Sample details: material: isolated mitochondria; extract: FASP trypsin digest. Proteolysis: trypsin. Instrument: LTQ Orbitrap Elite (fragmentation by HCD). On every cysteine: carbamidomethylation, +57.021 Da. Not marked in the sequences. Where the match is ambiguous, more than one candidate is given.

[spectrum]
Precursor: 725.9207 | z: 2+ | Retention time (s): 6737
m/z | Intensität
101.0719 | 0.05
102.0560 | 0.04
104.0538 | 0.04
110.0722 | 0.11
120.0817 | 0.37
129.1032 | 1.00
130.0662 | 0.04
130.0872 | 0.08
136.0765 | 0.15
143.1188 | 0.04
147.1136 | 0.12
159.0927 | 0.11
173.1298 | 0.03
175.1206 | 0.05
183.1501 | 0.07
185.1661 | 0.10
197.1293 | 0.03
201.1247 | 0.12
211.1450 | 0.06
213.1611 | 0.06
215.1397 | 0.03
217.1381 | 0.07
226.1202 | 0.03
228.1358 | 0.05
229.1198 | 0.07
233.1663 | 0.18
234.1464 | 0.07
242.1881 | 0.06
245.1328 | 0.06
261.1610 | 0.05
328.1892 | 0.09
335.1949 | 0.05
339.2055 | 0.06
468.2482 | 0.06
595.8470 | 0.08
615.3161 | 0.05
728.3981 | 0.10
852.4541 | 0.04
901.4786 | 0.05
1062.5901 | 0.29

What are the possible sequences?
FLKPLQEFLTSK
ID confidence: confident

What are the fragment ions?
| m/z | ion |
|---|---|
| 147.1136 | y1+ |
| 234.1464 | y2+ |
| 335.1949 | y3+ |
| 852.4541 | y7+ |
| 1062.5901 | y9+ |
| 595.8470 | y10++ |
| 261.1610 | b2+ |
| 129.1032 | y1-H2O+ |
| 130.0872 | y1-NH3+ |
| 233.1663 | a2+ |
| 339.2055 | internal PLQ |
| 468.2482 | internal PLQE |
| 615.3161 | internal PLQEF |
| 728.3981 | internal PLQEFL |
| 101.0719 | imm. Q |
| 102.0560 | imm. E |
| 120.0817 | imm. F |

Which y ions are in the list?
y1, y2, y3, y7, y9 and y10.

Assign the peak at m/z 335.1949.
That peak, m/z 335.1949, is y3+: the last 3 residues (TSK), charge 1+.

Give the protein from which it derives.
Nicotinamide-nucleotide adenylyltransferase (CAALFM_C113270WA, Q5AL24), residues 6 to 17.

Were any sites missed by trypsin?
None were missed.